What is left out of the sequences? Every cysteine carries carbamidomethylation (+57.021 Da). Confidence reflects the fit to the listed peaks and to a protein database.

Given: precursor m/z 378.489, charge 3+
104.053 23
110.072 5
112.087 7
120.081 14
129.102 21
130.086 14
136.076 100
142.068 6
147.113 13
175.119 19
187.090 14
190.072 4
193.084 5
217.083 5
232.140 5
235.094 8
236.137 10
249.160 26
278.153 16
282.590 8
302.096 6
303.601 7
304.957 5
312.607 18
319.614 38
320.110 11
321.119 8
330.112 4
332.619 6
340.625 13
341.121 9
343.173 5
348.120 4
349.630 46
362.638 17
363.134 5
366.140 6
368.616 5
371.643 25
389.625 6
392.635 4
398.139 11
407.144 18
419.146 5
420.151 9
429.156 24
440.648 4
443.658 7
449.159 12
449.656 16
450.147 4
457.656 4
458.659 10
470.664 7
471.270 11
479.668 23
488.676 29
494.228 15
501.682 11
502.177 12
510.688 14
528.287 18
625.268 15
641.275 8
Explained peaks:
175.119  y(1) +R
232.140  y(2) +G
321.119  y(5)++ +NE(+37.95)Q
371.643  y(6)++ +T
429.156  y(7)++ +D
510.688  y(8)++ +Y
343.173  y(3)-NH3
312.607  y(5)-NH3++
362.638  y(6)-H2O++
420.151  y(7)-H2O++
501.682  y(8)-H2O++
502.177  y(8)-NH3++
249.160  a(2)
112.087  R-NH3 immonium
136.076  Y immonium
Likeliest peptide: LYDTNEQGR with a calcium ion in place of two protons (+37.947 Da) (unlocalised), 0.90
Source protein: Complement component C9 (c9, A0A1S3LT49); Species: Salmo salar

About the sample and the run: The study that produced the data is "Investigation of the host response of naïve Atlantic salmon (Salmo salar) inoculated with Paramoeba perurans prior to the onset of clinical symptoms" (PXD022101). Taxonomy: Salmo salar. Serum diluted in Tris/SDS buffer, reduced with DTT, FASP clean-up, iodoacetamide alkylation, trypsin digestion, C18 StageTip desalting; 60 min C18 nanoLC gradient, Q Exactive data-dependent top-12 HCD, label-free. Sample conditions: material: blood serum. enzyme=trypsin. Precursors were fragmented using HCD; instrument: Q Exactive.